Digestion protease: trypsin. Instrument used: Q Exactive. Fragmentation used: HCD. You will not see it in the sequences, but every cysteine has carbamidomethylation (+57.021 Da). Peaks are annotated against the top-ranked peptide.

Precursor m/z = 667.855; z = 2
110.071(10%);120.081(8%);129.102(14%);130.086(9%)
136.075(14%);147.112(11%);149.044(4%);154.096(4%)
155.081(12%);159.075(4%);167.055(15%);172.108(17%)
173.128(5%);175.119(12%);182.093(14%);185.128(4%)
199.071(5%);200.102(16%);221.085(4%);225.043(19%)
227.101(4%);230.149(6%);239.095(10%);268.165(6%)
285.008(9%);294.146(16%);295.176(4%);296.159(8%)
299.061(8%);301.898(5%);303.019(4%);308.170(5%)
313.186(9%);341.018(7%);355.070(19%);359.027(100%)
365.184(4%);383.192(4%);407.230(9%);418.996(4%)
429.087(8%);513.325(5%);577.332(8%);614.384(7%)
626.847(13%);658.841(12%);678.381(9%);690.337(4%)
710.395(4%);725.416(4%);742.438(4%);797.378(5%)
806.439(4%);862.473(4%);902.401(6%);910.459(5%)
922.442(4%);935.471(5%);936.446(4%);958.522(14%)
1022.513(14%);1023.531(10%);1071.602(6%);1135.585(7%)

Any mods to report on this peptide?
Yes; oxidation on M11.

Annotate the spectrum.
| m/z | ion |
|---|---|
| 129.102 | y1-H2O |
| 130.086 | y1-NH3 |
| 147.112 | y1 |
| 172.108 | a2 |
| 182.093 | b2-H2O |
| 200.102 | b2 |
| 230.149 | y2-CH4SO |
| 294.146 | y2 |
| 295.176 | b3-H2O |
| 296.159 | b3-NH3 |
| 313.186 | b3 |
| 383.192 | b4-NH3 |
| 407.230 | y3 |
| 577.332 | y5 |
| 614.384 | y6-CH4SO |
| 658.841 | prec-H2O++ |
| 678.381 | y6 |
| 742.438 | y7-CH4SO |
| 797.378 | b8-H2O |
| 806.439 | y7 |
| 910.459 | b9-H2O |
| 935.471 | y8 |
| 1022.513 | y9 |
| 1023.531 | b10-H2O |
| 1071.602 | y10-CH4SO |
| 1135.585 | y10 |

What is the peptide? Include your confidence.
QAISEQTGLLM[Oxidation]K
Assignment confidence: confident

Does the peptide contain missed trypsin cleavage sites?
There are none.

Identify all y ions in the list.
y1, y2, y3, y5, y6, y7, y8, y9 and y10.